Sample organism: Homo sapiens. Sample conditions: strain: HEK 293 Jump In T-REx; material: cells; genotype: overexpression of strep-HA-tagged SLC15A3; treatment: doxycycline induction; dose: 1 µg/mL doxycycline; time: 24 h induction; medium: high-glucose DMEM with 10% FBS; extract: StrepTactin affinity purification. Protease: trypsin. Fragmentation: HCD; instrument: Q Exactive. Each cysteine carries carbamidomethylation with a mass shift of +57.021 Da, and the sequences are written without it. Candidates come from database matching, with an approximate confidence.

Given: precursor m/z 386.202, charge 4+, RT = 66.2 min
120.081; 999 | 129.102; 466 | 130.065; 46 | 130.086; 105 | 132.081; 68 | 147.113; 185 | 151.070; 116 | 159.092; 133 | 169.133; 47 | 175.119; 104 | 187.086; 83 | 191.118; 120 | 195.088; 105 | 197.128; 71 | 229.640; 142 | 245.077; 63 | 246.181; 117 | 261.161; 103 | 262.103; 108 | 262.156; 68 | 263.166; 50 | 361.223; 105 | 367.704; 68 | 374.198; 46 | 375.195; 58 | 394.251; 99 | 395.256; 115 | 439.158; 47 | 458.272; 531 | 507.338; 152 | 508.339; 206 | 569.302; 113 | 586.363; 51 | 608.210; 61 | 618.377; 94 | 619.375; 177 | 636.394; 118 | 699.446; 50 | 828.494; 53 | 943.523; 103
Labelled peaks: imm F = 120.081, y4 = 458.272, y4++ = 229.640, imm W = 159.092, a2 = 191.118, y10++ = 569.302, int GH = 195.088, y3 = 361.223, y1 = 175.119, y8 = 943.523, int PV = 197.128, y2 = 262.156, int DE = 245.077, y7 = 828.494, y5 = 586.363, y6 = 699.446, int GHDE = 439.158, int PV-CO = 169.133
Best hit: FAWGHDELKPVSR
Match probability: 99%
Molecular formula: C71H104N20O19
Calculated monoisotopic mass: 1540.7787 Da
Intensity explained: 52%
Bonds covered: 9 of 12
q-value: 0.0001
Protein: Endoplasmic reticulum mannosyl-oligosaccharide 1,2-alpha-mannosidase (MAN1B1, Q9UKM7)
Protein positions: 267-279
Species: Homo sapiens